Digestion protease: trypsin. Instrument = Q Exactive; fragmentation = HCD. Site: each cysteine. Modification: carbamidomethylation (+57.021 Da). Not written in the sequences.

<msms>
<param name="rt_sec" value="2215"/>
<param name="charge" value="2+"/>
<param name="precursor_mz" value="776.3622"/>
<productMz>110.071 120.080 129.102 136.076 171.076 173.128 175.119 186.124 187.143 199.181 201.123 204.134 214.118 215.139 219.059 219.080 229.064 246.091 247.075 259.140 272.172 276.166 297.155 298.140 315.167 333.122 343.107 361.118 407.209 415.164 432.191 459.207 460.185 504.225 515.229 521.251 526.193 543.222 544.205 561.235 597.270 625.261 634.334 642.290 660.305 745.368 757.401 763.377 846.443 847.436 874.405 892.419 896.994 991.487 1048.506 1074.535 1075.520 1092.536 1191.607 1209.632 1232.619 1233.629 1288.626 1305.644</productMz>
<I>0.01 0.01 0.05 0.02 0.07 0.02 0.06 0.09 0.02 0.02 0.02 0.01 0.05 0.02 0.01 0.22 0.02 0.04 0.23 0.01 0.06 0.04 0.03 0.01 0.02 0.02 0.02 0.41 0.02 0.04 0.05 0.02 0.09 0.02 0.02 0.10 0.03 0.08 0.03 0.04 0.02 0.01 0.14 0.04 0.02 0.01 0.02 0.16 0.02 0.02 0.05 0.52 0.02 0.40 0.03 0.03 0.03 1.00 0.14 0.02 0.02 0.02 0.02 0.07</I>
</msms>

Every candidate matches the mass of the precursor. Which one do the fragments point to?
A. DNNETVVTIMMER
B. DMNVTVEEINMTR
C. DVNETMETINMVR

B, which is DMNVTVEEINMTR. The matched b and y ions number 1 for A, 16 for B and 1 for C.

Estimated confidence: 0.99
Peak assignments:
* 175.119 = y(1)+ +R
* 276.166 = y(2)+ +T
* 407.209 = y(3)+ +M
* 521.251 = y(4)+ +N
* 634.334 = y(5)+ +I
* 763.377 = y(6)+ +E
* 892.419 = y(7)+ +E
* 991.487 = y(8)+ +V
* 1092.536 = y(9)+ +T
* 1191.607 = y(10)+ +V
* 1305.644 = y(11)+ +N
* 247.075 = b(2)+ +DM
* 361.118 = b(3)+ +N
* 460.185 = b(4)+ +V
* 561.235 = b(5)+ +T
* 660.305 = b(6)+ +V
* 259.140 = y(2)-NH3+
* 504.225 = y(4)-NH3+
* 745.368 = y(6)-H2O+
* 874.405 = y(7)-H2O+
* 1074.535 = y(9)-H2O+
* 1288.626 = y(11)-NH3+
* 229.064 = b(2)-H2O+
* 343.107 = b(3)-H2O+
* 543.222 = b(5)-H2O+
* 544.205 = b(5)-NH3+
* 642.290 = b(6)-H2O+
* 219.080 = a(2)+
* 333.122 = a(3)+
* 432.191 = a(4)+
* 173.128 = int VT-CO
* 186.124 = int NV-CO
* 201.123 = int VT
* 214.118 = int NV
* 246.091 = int MN
* 297.155 = int NVT-H2O
* 315.167 = int NVT
* 459.207 = int TVEE